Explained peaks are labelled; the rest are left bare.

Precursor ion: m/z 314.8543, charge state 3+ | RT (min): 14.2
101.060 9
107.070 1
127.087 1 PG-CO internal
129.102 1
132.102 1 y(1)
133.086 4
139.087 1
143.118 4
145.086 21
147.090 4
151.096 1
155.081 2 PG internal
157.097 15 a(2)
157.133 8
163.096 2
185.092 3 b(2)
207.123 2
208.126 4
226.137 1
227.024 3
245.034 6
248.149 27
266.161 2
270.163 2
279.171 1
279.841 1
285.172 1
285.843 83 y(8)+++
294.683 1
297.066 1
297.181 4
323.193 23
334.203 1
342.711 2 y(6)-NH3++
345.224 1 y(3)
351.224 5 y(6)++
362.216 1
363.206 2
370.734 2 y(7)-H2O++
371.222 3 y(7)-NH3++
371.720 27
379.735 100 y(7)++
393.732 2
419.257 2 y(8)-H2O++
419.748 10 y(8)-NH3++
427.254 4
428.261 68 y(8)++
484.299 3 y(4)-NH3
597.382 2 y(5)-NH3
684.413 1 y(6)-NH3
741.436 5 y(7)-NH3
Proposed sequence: SPGSLRRGL
ID confidence: 0.95
Modified residues: none | Formula: C39H71N15O12 | Monoisotopic mass: 941.5407 Da | Mass error: +0.4 ppm | Share of listed intensity explained: 64% | Backbone bonds with an ion: 5 of 8 | Protein: Rho guanine nucleotide exchange factor 26 (ARHGEF26, Q96DR7) | Location: 304-312 | Order not fixed by the main ion series: S4-R6, R7-G8

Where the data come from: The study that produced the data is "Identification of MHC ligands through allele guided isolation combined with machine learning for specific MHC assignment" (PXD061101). The biological source of the sample is Homo sapiens. Recorded for this sample: strain: LP-1; material: cell line MHC class I immunopeptides; extract: 50% acetonitrile C18 elution. Peptides analyzed as is, no protease digest. The mass spectrometer used was Q Exactive, with HCD as the fragmentation method.